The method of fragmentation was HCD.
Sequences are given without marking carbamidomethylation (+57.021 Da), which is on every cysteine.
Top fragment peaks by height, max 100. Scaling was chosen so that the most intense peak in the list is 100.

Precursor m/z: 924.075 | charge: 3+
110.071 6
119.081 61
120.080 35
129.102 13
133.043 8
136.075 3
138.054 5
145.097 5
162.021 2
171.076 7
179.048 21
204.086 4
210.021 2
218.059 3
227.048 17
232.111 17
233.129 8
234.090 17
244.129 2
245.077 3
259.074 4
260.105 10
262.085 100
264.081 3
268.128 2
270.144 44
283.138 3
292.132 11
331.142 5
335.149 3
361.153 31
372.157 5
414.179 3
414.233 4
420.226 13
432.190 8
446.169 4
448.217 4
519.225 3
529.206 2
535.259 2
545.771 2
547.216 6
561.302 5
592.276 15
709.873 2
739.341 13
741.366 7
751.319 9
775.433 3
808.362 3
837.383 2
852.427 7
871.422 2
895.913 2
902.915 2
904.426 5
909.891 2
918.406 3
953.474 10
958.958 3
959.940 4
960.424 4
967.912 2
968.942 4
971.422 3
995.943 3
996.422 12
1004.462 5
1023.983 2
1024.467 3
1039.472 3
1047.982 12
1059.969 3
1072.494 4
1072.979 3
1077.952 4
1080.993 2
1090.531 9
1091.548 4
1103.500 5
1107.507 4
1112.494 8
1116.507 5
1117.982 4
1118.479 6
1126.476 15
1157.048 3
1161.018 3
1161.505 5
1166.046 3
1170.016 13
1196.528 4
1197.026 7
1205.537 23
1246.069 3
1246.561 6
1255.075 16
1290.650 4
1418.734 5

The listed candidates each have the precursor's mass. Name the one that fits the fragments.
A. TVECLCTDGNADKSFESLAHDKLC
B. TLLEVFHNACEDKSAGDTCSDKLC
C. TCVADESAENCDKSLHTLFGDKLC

C fits best. The matched b and y ions number 8 for A, 6 for B and 27 for C.

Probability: 99%
Matched peaks:
110.071: imm. H
120.080: imm. F
133.043: imm. C(cam)
179.048: y(1)
232.111: internal CV-CO
234.090: a(2)
244.129: internal DK
245.077: internal DE
260.105: internal CV
262.085: b(2)
268.128: y(4)++
292.132: y(2)
331.142: internal CVA
361.153: b(3)
414.179: b(4)-H2O
414.233: internal GDKL
420.226: y(3)
432.190: b(4)
446.169: internal CVAD
448.217: internal FGDK
519.225: a(5)
529.206: b(5)-H2O
535.259: y(4)
545.771: y(9)++
547.216: b(5)
592.276: y(5)
709.873: y(12)++
739.341: y(6)
852.427: y(7)
895.913: y(15)-NH3++
904.426: y(15)++
918.406: parent-NH3+++
953.474: y(8)
959.940: y(16)-H2O++
960.424: y(16)-NH3++
968.942: y(16)++
995.943: y(17)-NH3++
1004.462: y(17)++
1039.472: y(18)-NH3++
1047.982: y(18)++
1090.531: y(9)
1103.500: y(19)-H2O++
1112.494: y(19)++
1118.479: b(20)++
1161.018: y(20)-H2O++
1161.505: y(20)-NH3++
1170.016: y(20)++
1196.528: y(21)-H2O++
1197.026: y(21)-NH3++
1205.537: y(21)++
1246.069: y(22)-H2O++
1246.561: y(22)-NH3++
1255.075: y(22)++
1290.650: y(11)
1418.734: y(12)